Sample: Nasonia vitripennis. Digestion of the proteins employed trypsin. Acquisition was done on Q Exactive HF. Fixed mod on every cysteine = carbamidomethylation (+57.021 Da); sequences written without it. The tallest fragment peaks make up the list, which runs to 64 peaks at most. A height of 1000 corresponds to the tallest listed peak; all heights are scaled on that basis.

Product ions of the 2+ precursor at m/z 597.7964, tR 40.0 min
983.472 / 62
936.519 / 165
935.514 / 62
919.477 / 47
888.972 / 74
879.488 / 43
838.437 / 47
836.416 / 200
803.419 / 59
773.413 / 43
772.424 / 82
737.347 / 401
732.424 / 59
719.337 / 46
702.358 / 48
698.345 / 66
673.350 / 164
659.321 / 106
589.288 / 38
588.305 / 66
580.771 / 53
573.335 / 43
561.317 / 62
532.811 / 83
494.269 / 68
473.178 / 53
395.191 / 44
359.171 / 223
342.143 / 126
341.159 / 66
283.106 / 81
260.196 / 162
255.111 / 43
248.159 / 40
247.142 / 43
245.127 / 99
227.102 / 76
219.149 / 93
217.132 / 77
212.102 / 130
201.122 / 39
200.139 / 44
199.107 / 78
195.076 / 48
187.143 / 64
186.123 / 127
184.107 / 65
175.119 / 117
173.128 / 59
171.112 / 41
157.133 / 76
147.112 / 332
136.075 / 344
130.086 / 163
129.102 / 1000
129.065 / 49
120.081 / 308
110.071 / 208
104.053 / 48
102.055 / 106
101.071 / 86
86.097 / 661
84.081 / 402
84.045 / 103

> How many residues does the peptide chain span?
Number of residues: 11.

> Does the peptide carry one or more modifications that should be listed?
Yes, it is modified: oxidation on M9.

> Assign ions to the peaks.
147.112 -> y1, 248.159 -> y2, 395.191 -> y3, 737.347 -> y7, 836.416 -> y8, 212.102 -> b2, 359.171 -> b3, 129.102 -> y1-H2O, 130.086 -> y1-NH3, 673.350 -> y7-CH4SO, 719.337 -> y7-H2O, 195.076 -> b2-NH3, 341.159 -> b3-H2O, 342.143 -> b3-NH3, 184.107 -> a2, 84.081 -> K-NH3 immonium, 104.053 -> M immonium, 120.081 -> F immonium

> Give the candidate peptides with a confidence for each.
NPFVGADVM[Oxidation]TK
Conf.: near certain, 99%